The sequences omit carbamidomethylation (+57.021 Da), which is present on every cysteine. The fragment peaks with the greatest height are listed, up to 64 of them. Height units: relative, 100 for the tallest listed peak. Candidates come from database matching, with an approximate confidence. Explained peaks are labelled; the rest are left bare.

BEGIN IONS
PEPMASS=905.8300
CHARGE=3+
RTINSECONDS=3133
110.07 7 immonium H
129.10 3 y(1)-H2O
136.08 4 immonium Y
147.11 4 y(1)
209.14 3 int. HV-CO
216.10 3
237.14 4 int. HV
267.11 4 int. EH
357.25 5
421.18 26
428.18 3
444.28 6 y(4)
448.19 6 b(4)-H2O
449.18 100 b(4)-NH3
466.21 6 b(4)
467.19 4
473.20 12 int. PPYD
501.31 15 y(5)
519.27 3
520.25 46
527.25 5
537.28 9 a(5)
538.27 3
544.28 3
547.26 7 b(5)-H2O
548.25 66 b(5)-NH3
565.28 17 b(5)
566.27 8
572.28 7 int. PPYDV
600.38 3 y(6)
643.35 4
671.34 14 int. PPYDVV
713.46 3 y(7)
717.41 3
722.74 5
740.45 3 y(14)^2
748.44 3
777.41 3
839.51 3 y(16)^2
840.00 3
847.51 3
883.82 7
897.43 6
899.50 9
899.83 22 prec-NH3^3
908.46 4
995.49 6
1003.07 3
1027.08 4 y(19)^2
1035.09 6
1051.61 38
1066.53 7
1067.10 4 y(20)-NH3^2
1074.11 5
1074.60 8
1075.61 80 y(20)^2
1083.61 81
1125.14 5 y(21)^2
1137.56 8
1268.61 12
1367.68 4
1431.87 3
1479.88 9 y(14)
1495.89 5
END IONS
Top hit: QAEHVPPYDVVPSMRPVVLVGPSLK with an M+1 precursor (0.90)
Elemental formula: C124H200N32O34S; Monoisotopic mass: 2713.4625 Da; Bond coverage: 10 of 24; Neutral mass: 2714.468 Da (M+1 peak)

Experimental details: Sample source (organism): Homo sapiens. The peptides result from digestion with trypsin. Fragmentation used: HCD.